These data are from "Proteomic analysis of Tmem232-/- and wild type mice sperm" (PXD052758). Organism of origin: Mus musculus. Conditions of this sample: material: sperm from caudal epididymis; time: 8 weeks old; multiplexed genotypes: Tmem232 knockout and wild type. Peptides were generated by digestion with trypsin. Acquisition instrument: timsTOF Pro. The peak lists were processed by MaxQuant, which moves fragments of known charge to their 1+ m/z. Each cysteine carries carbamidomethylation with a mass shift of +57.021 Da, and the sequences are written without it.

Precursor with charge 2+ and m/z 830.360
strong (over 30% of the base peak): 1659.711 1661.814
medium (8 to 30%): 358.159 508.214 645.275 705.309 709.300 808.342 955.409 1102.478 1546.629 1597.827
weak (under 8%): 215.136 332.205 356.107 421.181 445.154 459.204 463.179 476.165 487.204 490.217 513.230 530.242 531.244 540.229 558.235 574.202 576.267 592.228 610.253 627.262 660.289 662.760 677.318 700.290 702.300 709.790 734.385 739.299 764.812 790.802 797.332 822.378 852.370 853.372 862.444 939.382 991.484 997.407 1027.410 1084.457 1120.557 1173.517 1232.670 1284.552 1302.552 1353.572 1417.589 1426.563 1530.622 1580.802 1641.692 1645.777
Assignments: y3 421.181 | y4 508.214 | y5 645.275 | y6 808.342 | y7 955.409 | y8 1102.478 | y9 1173.517 | y10 1302.552 | y11 1417.589 | y11^2 709.300 | y12 1546.629 | b3 358.159 | b4 487.204 | b5 558.235 | b6 705.309 | b7 852.370 | b11 1353.572 | y4-H2O 490.217 | y5-H2O 627.262 | y8-H2O 1084.457 | y10-H2O 1284.552 | y11-H2O^2 700.290 | y12-H2O^2 764.812 | b5-H2O 540.229 | a2 215.136 | a5 530.242 | a6 677.318 | parent 1659.711 | internal EDEA 445.154 | internal DEAF 463.179
Proposed sequence: LEDEAFFYHSNCK
Confidence: 0.99
Backbone bonds with an ion: 11 of 12
Protein: Thymocyte nuclear protein 1 (Thyn1, Q91YJ3)
Protein's organism: Mus musculus
Residues whose order the peaks leave open: C12-K13